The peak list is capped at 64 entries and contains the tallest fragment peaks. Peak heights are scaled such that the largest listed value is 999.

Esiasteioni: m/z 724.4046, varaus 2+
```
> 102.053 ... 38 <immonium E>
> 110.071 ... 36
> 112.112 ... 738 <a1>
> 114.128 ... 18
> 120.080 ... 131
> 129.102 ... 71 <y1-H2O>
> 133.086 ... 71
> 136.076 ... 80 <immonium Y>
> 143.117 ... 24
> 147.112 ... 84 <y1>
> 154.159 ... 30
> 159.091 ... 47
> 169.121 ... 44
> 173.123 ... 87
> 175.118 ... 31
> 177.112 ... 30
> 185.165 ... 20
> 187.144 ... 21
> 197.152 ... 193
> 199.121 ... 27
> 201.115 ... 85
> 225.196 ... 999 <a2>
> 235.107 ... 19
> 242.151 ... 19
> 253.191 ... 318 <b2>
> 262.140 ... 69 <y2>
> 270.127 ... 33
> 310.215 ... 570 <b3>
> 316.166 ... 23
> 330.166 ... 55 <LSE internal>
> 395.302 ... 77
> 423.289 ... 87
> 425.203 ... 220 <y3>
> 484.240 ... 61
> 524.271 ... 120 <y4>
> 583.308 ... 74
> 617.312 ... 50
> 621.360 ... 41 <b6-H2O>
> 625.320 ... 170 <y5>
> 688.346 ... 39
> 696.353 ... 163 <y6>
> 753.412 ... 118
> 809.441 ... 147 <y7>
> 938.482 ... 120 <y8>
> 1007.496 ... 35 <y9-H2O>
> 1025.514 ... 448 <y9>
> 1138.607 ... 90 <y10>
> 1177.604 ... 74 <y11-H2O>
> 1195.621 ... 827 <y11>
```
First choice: [Delta:H(2)C(2)]-ILGLSELATVYDK - 80%

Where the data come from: Cleaved with trypsin.